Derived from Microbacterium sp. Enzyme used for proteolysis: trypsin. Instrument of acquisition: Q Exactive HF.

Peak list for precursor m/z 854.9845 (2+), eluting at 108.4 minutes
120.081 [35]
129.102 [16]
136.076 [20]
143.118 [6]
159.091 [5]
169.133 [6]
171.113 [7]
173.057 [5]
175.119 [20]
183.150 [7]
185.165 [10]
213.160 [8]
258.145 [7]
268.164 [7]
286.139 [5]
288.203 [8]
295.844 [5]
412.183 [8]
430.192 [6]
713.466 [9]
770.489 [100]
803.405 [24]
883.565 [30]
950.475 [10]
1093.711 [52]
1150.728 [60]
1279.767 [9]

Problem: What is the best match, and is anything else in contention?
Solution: SGLGDEGPLIGAAALVLR (0.95)

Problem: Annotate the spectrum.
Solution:
mz,ion
143.118,int. GL-CO
171.113,int. GL
173.057,int. GD
175.119,y1
185.165,int. LV-CO
213.160,int. LV
258.145,b3
268.164,int. GPL
286.139,int. LGD
288.203,y2
412.183,b5-H2O
430.192,b5
713.466,y7
770.489,y8
883.565,y9
1093.711,y11
1150.728,y12
1279.767,y13

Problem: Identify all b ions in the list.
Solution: b3 and b5.